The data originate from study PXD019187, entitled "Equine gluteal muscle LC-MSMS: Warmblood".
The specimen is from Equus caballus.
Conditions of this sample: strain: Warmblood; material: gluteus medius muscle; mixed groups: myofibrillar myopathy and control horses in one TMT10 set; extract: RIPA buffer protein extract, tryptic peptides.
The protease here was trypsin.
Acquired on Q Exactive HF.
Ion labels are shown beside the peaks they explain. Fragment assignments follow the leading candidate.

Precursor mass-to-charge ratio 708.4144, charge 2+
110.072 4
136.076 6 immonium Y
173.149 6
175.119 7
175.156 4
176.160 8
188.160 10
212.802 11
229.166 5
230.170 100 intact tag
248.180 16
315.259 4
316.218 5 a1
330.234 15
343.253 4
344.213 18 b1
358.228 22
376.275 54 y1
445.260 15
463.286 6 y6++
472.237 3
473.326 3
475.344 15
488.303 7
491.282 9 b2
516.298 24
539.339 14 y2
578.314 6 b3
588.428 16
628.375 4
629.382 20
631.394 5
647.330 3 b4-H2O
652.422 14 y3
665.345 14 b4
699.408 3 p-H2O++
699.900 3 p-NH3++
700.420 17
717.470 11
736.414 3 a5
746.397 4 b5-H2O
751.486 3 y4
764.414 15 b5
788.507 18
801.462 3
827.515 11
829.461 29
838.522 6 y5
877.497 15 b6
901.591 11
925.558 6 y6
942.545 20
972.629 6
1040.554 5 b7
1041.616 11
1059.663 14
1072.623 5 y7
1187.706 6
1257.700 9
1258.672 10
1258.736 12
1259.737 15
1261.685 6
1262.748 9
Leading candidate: (+229.16)-NFSSVLYK(+229.16) (99%)
Formula: C61[13C]8H108N12[15N]2O17; Mass error: -5.9 ppm; Protein match: Nebulin (NEB, F6U1P4); Taxon: Equus caballus; Neutral mass: 1414.814 Da
Probably co-isolated: (+229.16)-QSALAELVK(+229.16) (2+), giving b2 445.26, y2 475.34, b3 516.30, y3 588.43, b4 629.38, b5 700.42, y4 717.47, y5 788.51, b6 829.46, y6 901.59, b7 942.55, y7 972.63, b8 1041.62, y8 1059.66